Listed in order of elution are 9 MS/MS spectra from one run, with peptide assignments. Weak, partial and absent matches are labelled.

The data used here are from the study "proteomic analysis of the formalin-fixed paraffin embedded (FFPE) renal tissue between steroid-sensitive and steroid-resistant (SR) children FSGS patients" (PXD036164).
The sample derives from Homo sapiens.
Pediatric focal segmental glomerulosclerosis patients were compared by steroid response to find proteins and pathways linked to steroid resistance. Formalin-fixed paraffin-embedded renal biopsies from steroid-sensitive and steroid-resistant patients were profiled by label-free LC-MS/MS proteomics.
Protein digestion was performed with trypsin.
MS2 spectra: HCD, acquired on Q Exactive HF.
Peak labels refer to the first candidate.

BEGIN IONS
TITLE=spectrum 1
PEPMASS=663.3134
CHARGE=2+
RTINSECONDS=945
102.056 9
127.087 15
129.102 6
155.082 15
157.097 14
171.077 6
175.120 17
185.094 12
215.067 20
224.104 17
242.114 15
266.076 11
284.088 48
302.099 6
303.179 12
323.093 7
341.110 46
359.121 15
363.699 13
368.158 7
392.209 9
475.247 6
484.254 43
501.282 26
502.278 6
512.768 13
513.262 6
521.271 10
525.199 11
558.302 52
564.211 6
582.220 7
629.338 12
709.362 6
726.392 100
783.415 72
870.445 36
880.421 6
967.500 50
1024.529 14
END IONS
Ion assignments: 102.056 [imm. E]; 127.087 [internal GP-CO]; 155.082 [internal GP]; 157.097 [internal PS-CO]; 175.120 [y1]; 185.094 [internal PS]; 215.067 [b2]; 224.104 [internal SGP-H2O]; 242.114 [internal SGP]; 284.088 [b3-H2O]; 302.099 [b3]; 303.179 [y3]; 341.110 [b4-H2O]; 359.121 [b4]; 363.699 [y8^2]; 392.209 [y9^2]; 475.247 [y11-H2O^2]; 484.254 [y11^2]; 501.282 [y5]; 512.768 [y12^2]; 525.199 [b6-H2O]; 558.302 [y6]; 582.220 [b7-H2O]; 629.338 [y7]; 709.362 [y8-NH3]; 726.392 [y8]; 783.415 [y9]; 870.445 [y10]; 967.500 [y11]; 1024.529 [y12]
Top candidate: (fo)-GESGPSGPAGPTGAR - 90%
Mods: formylation on the N-terminus | Error: +8.7 ppm | Protein: Collagen alpha-1(I) chain (COL1A1, P02452) | Position in protein: 782-796 | Neutral mass: 1324.612 Da

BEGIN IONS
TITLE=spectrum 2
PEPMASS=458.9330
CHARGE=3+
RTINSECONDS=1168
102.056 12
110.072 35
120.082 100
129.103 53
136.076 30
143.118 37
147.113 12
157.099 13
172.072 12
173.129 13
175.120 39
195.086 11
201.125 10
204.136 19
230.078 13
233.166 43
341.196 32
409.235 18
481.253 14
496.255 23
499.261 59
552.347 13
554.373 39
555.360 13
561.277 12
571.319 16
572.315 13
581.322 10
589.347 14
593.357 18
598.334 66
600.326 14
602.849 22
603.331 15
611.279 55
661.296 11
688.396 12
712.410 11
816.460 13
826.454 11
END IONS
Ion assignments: 136.076 [imm. Y]; 143.118 [a2]; 175.120 [y1]; 496.255 [y4]; 554.373 [b6]; 602.849 [y11^2]; 611.279 [y5]
Top candidate: AVLK(me2)GGPLDGTYR - 35%; alternatively none of these - 65%
Neutral mass: 1373.777 Da

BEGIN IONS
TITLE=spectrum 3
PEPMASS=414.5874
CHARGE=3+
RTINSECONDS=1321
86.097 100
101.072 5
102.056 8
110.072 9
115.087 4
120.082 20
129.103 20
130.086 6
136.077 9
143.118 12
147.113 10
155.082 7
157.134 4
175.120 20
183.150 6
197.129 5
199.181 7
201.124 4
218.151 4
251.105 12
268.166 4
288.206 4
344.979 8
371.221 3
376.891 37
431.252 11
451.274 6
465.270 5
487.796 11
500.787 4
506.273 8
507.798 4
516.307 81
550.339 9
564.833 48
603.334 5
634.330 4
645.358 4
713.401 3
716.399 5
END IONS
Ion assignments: 86.097 [imm. L/I]; 101.072 [imm. Q]; 120.082 [imm. F]; 155.082 [internal PG]; 175.120 [y1]; 183.150 [a2]; 268.166 [b3]; 376.891 [y10^3]; 431.252 [y7^2]; 487.796 [y8^2]; 506.273 [y4]; 507.798 [y9-NH3^2]; 516.307 [y9^2]; 564.833 [y10^2]; 634.330 [y5]
Top candidate: LPGLAK(me2)QPSFR - 90%
Mods: dimethylation on K6 | Error: +9.0 ppm | Protein: Lysosomal protective protein (CTSA, P10619) | Position in protein: 38-48 | Neutral mass: 1240.740 Da

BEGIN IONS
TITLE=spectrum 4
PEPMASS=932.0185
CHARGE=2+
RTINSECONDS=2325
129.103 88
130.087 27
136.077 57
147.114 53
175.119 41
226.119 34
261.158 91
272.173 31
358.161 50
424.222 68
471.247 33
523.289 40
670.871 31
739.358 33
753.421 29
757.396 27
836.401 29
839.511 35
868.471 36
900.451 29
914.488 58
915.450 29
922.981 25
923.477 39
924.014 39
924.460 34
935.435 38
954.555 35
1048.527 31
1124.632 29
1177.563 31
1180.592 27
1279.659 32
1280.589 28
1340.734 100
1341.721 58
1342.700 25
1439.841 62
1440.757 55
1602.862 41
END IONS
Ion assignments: 129.103 [y1-H2O]; 130.087 [y1-NH3]; 136.077 [imm. Y]; 147.114 [y1]; 261.158 [y2]; 358.161 [b3]; 424.222 [y3]; 471.247 [b4]; 523.289 [y4]; 670.871 [b12^2]; 739.358 [y6]; 753.421 [y13^2]; 839.511 [b7]; 954.555 [b8]; 1340.734 [b12]; 1602.862 [b14]
Top candidate: LEDLIVK(me2)DGLTDVYNK - 85%; alternatively none of these - 15%
Mods: dimethylation on K7 | Error: +10.1 ppm | Protein: Acetyl-CoA acetyltransferase, mitochondrial (ACAT1, P24752) | Position in protein: 175-190 | Neutral mass: 1862.022 Da

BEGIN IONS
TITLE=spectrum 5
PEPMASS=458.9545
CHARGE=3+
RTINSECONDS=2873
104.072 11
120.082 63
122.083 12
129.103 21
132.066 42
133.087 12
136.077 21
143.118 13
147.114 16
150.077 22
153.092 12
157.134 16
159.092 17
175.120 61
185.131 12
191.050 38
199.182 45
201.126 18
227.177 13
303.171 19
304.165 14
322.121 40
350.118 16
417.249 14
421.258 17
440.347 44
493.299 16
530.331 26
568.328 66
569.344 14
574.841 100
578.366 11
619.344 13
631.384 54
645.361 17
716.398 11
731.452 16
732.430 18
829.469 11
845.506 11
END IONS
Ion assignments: 136.077 [imm. Y]; 157.134 [internal LA-CO]; 175.120 [y1]; 185.131 [internal LA]; 199.182 [a2]; 227.177 [b2]; 304.165 [y2]; 417.249 [y3]; 421.258 [y10^3]; 530.331 [y4]; 574.841 [y9^2]; 631.384 [y10^2]; 645.361 [y5]; 716.398 [y6]
Top candidate: LLYK(me2)LADLIER - 90%
Mods: dimethylation on K4 | Error: +9.8 ppm | Protein: Aldehyde dehydrogenase 1A1 (ALDH1A1, P00352) | Position in protein: 88-98 | Neutral mass: 1373.842 Da

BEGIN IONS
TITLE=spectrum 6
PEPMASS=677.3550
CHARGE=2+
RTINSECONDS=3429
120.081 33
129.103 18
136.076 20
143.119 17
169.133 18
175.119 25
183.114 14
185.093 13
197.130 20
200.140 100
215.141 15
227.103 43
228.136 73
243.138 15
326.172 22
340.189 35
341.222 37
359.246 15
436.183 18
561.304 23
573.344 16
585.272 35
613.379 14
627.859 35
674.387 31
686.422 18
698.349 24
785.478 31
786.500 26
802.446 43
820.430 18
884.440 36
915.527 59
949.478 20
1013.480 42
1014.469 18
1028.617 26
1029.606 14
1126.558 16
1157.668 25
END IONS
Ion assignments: 136.076 [imm. Y]; 200.140 [a2]; 228.136 [b2]; 341.222 [b3]; 585.272 [y4]; 698.349 [y5]; 884.440 [y6]; 949.478 [y7-CH4SO]; 1013.480 [y7]; 1126.558 [y8]
Top candidate: NLIEWLNK(me)YM(ox) - 85%; alternatively none of these - 15%
Mods: methylation on K8 and oxidation on M10 | Error: +11.5 ppm | Protein: Carboxymethylenebutenolidase homolog (CMBL, Q96DG6) | Position in protein: 236-245 | Neutral mass: 1352.695 Da

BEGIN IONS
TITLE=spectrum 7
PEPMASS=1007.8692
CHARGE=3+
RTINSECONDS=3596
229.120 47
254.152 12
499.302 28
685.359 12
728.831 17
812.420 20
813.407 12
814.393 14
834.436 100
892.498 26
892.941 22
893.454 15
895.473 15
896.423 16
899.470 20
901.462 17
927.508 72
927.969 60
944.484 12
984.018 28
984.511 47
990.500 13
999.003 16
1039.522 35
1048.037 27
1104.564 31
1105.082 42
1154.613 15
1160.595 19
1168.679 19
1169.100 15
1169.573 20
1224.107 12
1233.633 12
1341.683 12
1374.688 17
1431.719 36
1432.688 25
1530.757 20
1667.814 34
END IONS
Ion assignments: nothing assigned
Top candidate: not identified
Neutral mass: 3020.586 Da

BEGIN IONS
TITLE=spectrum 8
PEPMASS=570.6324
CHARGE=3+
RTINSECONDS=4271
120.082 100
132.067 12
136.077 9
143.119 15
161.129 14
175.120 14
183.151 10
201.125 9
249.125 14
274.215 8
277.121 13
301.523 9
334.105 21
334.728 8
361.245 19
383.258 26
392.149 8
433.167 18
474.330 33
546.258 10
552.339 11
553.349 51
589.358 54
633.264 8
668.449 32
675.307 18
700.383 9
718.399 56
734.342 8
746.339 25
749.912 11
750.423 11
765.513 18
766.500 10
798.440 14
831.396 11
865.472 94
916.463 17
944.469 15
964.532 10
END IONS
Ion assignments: nothing assigned
Top candidate: unidentified
Neutral mass: 1708.875 Da

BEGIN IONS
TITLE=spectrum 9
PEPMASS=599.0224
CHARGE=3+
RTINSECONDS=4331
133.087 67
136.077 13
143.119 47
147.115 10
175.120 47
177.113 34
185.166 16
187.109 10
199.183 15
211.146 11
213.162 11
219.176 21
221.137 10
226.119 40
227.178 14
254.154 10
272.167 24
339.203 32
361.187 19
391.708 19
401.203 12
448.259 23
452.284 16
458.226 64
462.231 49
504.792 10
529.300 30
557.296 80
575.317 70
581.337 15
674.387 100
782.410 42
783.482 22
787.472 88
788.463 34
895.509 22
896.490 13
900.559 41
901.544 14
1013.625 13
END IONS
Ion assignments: 143.119 [a1]; 175.120 [y1]; 185.166 [internal IV-CO]; 199.183 [internal LL-CO]; 213.162 [internal IV]; 226.119 [internal PQ]; 227.178 [internal LL]; 254.154 [b2-H2O]; 272.167 [b2]; 339.203 [internal PQL]; 361.187 [y3]; 401.203 [b3]; 458.226 [b4]; 462.231 [y4]; 529.300 [a5]; 557.296 [b5]; 575.317 [y5]; 674.387 [y6]; 782.410 [b7]; 787.472 [y7]; 900.559 [y8]
Top candidate: (cam)-ITEGVPQLLIVLTADR - 70%; alternatively none of these - 30%
Neutral mass: 1794.045 Da